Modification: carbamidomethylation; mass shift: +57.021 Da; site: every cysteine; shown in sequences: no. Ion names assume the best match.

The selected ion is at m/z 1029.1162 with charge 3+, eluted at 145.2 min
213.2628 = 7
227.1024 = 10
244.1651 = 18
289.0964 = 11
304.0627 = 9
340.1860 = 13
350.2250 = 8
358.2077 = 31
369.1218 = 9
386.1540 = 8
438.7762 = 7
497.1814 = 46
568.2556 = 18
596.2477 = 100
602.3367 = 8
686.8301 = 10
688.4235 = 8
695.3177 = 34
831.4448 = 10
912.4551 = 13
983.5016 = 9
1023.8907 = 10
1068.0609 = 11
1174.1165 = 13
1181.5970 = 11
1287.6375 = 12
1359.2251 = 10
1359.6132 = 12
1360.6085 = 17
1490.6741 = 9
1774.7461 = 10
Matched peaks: 244.17 y2 +PK, 358.21 y3 +N, 602.34 y5 +LM, 912.46 y7 +YF, 983.50 y8 +A, 1359.61 y11 +SCE, 369.12 b3 +[-17.0265]-QPC, 497.18 b4 +Q, 596.25 b5 +V, 695.32 b6 +V, 568.26 a5, 227.10 int. EP, 289.10 int. CQ, 340.19 int. PEL, 1360.61 y11 isotope
Top hit: [-17.0265]-QPCQVVTEDSEPELMSCEAYFLMNPK - 90%
Elemental formula: C132H201N31O46S4
Theoretical neutral mass: 3084.3225 Da
Precursor error: +1.4 ppm
Order not shown by the fragments: Q1-C3, T7-M15, S16-E18, Y20-F21, L22-M23, P25-K26

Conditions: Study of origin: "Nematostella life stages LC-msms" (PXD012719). Organism(s): Nematostella vectensis. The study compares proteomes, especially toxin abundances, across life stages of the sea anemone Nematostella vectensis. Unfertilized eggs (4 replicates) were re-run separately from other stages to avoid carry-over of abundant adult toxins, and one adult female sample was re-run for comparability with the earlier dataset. Protein digestion was performed with trypsin. Spectra from Q Exactive, fragmentation method HCD.